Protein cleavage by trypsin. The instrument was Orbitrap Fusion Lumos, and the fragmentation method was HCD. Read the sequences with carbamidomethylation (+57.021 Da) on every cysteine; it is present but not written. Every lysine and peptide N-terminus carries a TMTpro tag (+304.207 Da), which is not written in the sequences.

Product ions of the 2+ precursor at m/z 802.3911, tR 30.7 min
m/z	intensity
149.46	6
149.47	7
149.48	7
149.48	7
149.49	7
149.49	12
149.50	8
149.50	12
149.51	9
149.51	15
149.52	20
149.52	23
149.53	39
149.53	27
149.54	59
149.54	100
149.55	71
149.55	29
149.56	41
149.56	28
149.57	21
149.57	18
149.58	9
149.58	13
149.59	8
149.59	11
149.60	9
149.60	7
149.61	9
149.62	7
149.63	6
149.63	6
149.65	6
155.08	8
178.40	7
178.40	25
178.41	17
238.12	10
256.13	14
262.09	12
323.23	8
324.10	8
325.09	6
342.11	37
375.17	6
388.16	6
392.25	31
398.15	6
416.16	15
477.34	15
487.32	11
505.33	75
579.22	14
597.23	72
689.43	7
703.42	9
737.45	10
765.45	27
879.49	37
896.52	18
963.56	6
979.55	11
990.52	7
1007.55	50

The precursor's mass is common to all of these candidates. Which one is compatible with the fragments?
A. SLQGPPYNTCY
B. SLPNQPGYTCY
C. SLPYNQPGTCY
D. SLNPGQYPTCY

(C)

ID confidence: 99%
Peak labels: 505.33 = b2+, 597.23 = y5+, 1007.55 = b6+, 342.11 = y2+, 879.49 = b5+, 392.25 = b1+, 765.45 = b4+, 416.16 = PGTC internal, 477.34 = a2+, 256.13 = PGT internal, 579.22 = y5-H2O+, 487.32 = b2-H2O+, 979.55 = a6+, 737.45 = a4+, 238.12 = PGT-H2O internal, 324.10 = y2-H2O+, 990.52 = b6-NH3+, 375.17 = PYN internal